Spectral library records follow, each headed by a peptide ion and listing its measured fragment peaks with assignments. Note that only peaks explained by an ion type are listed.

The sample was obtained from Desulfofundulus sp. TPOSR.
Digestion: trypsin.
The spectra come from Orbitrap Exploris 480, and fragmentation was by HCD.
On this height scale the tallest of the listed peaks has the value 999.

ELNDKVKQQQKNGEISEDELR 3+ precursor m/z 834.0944
1194.637,64 (b10-NH3)
1161.533,258 (y10)
1129.586,141 (y19^2)
1098.538,69 (b19-NH3^2)
1047.502,224 (y9)
950.986,71 (y16^2)
942.464,57 (y16-NH3^2)
901.466,166 (y15^2)
877.477,98 (b15^2 M+1)
876.982,76 (b15^2)
861.435,145 (y7)
837.425,66 (y14^2)
828.427,999 (precursor-NH3^3)
828.099,550 (precursor-H2O^3)
791.082,112 (y20^3)
748.352,284 (y6)
727.399,81 (b12^2)
718.885,136 (b12-NH3^2)
718.389,77 (b12-H2O^2)
699.378,88 (b6)
681.354,55 (b6-H2O)
670.374,158 (b11^2)
532.277,60 (y4)
417.252,102 (y3)
288.207,126 (y2)
257.164,47 (KQ internal)
243.134,71 (b2)
215.141,129 (a2)
Probability correct: 99%

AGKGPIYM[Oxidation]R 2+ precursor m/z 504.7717
880.467,21 (y7)
873.498,16 (y8-CH4SO)
834.422,30 (b8)
816.480,21 (y7-CH4SO)
752.380,814 (y6)
695.358,333 (y5)
688.381,999 (y6-CH4SO)
631.359,399 (y5-CH4SO)
598.303,25 (y4)
534.308,16 (y4-CH4SO)
524.324,24 (b6)
496.256,65 (precursor-NH3^2)
495.766,72 (precursor-H2O^2)
485.220,112 (y3)
472.772,373 (precursor-CH4SO^2)
469.252,156 (y8^2)
468.196,15 (y3-NH3)
440.741,241 (y7^2)
437.254,78 (y8-CH4SO^2)
432.228,27 (y7-NH3^2)
421.219,60 (y3-CH4SO)
408.742,155 (y7-CH4SO^2)
348.182,75 (y5^2)
316.182,14 (y5-CH4SO^2)
314.184,261 (b4)
296.174,81 (b4-H2O)
257.163,89 (b3)
239.152,25 (b3-H2O)
175.119,55 (y1)
129.067,34 (b2)
112.087,16 (Imm-R-NH3)
101.108,15 (Imm-K)
101.072,14 (a2)
Probability correct: 99%

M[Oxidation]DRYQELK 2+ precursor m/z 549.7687
952.426,272 (b7)
951.490,16 (y7)
934.454,21 (y7-NH3)
924.432,93 (a7)
888.425,180 (b7-CH4SO)
839.339,782 (b6)
822.323,30 (b6-NH3)
775.341,384 (b6-CH4SO)
710.296,162 (b5)
682.299,19 (a5)
680.374,28 (y5)
646.301,46 (b5-CH4SO)
582.239,32 (b4)
577.278,22 (RYQE internal)
554.239,16 (a4)
517.769,999 (precursor-CH4SO^2)
476.250,13 (y7^2)
420.172,128 (b6^2)
419.174,24 (b3)
418.738,97 (y6^2)
411.666,18 (b6-NH3^2)
389.246,14 (y3)
371.231,38 (y3-H2O)
355.650,96 (b5^2)
355.177,22 (b3-CH4SO)
263.072,17 (b2)
260.198,336 (y2)
242.189,46 (y2-H2O)
147.113,483 (y1)
136.077,14 (Imm-Y)
130.087,253 (y1-NH3)
129.103,427 (y1-H2O)
102.055,73 (Imm-E)
101.108,18 (Imm-K)
101.072,24 (Imm-Q)
Probability correct: 99%

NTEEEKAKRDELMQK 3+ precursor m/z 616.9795
867.943,218 (y14^2)
859.427,97 (y14-NH3^2)
858.927,58 (y14-H2O^2)
851.904,136 (b14^2)
843.398,152 (b14-NH3^2)
817.419,939 (y13^2)
808.912,289 (y13-NH3^2)
808.407,236 (y13-H2O^2)
787.886,236 (b13^2)
779.366,116 (b13-NH3^2)
778.871,63 (b13-H2O^2)
752.897,565 (y12^2)
744.374,220 (y12-NH3^2)
743.883,73 (y12-H2O^2)
722.354,90 (b12^2)
688.374,270 (y11^2)
665.821,50 (b11^2)
648.341,41 (y5)
623.854,172 (y10^2)
611.306,999 (precursor-NH3^3)
610.973,422 (precursor-H2O^3)
578.964,334 (y14^3)
559.801,127 (y9^2)
524.284,47 (y8^2)
519.292,59 (y4)
474.179,56 (b4)
406.212,83 (y3)
345.141,43 (b3)
327.130,54 (b3-H2O)
275.171,106 (y2)
259.093,48 (EE internal)
258.147,144 (y2-NH3)
257.160,110 (y2-H2O)
231.096,44 (TE internal)
216.099,350 (b2)
203.102,47 (TE-CO internal)
198.088,76 (b2-H2O)
188.104,342 (a2)
147.114,239 (y1)
130.086,129 (y1-NH3)
129.103,392 (y1-H2O)
102.055,100 (Imm-E)
101.072,72 (Imm-Q)
Probability correct: 99%

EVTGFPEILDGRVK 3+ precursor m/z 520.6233
1026.596,262 (y9)
929.543,106 (y8)
800.507,252 (y7)
687.416,285 (y6)
666.370,140 (y12^2)
615.850,122 (y11^2)
587.340,115 (y10^2)
574.337,212 (y5)
513.804,999 (y9^2)
459.305,165 (y4)
399.227,65 (ILDG internal)
369.178,48 (b4-H2O)
340.190,95 (PEI internal)
312.157,83 (b3-H2O)
229.120,116 (b2)
211.109,85 (b2-H2O)
201.125,320 (a2)
129.103,41 (y1-H2O)
120.082,300 (Imm-F)
102.056,72 (a1)
Probability correct: 99%